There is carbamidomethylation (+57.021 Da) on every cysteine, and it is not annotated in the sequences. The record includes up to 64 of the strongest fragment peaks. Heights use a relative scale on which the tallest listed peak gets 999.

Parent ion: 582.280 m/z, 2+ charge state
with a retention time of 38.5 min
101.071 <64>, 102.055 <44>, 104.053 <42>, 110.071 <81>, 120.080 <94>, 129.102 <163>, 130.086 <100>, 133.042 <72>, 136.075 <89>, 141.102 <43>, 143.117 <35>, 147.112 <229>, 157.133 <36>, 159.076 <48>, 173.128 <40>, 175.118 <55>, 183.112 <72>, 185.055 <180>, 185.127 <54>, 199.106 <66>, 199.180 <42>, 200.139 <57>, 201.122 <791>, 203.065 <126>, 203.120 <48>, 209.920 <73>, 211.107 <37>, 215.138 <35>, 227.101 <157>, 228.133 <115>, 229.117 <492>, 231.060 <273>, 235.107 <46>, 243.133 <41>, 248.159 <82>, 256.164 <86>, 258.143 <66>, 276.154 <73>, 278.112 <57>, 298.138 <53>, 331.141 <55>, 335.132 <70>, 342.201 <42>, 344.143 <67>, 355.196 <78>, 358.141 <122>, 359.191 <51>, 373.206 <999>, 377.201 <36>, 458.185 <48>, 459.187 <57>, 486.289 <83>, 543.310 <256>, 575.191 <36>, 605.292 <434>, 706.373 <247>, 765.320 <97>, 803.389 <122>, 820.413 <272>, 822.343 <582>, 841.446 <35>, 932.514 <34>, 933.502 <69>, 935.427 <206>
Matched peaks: y1+ = 147.112; y2+ = 248.159; y3+ = 377.201; y5+ = 605.292; y6+ = 765.320; y7+ = 822.343; y8+ = 935.427; b2+ = 229.117; b3+ = 342.201; y1-H2O+ = 129.102; y1-NH3+ = 130.086; y3-H2O+ = 359.191; b2-H2O+ = 211.107; a2+ = 201.122; IGC internal = 331.141; PME internal = 358.141; PMET internal = 459.187; Imm-E = 102.055; Imm-M = 104.053; Imm-C(cam) = 133.042
Candidates, best first:
- DLIGCPMETK, probability 90%
PTMs: only the fixed ones
Calculated mass: 1162.5362 Da
Explained intensity: 44%
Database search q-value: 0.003
Observed mass: 1162.545 Da
Peptide ends: one end was not made by the enzyme
Order taken from the database: D1-L2, P6-M7

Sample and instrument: Species: Actinia fragacea. Protein digestion was performed with trypsin. MS2 spectra: HCD, acquired on Q Exactive HF.